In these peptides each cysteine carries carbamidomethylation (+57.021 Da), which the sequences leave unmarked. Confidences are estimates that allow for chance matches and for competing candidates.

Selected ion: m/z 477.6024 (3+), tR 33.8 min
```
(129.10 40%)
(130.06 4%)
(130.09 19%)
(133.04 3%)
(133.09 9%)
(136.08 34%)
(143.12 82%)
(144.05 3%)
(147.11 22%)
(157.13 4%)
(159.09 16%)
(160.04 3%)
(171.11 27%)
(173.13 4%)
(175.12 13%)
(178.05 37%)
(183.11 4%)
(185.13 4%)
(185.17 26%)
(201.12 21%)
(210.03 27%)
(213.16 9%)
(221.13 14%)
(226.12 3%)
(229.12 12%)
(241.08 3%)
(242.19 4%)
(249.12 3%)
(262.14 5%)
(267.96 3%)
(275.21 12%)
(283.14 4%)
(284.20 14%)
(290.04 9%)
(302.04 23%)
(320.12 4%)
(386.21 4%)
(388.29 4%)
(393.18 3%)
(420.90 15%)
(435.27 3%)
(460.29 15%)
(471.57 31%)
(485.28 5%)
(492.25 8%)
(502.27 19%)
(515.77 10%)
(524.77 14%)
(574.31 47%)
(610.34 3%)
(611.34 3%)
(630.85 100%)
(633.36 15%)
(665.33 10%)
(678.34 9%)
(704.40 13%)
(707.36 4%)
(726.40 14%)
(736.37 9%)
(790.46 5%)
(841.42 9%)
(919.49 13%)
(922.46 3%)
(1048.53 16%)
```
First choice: GLLVEEECILKK
Reliability: 99%
Mods: only the fixed ones; Precursor mass error: +0.2 ppm; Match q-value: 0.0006; Measured neutral mass: 1429.785 Da; Order taken from the database: G1-L2, E7-I9
Peaks accounted for: y1-H2O (129.10), y1-NH3 (130.09), C(cam) immonium (133.04), a2 (143.12), y1 (147.11), b2 (171.11), int(LV-CO) (185.17), int(VE-CO) (201.12), int(LV) (213.16), int(VE) (229.12), int(LK) (242.19), y2 (275.21), b3 (284.20), y3 (388.29), y10+++ (420.90), y8-H2O++ (515.77), y8++ (524.77), y9++ (574.31), y10++ (630.85), y6 (790.46), y7 (919.49), y8 (1048.53)

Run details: The origin of the sample is Dictyostelium discoideum. Digestion: trypsin. Measured on Q Exactive Plus (HCD).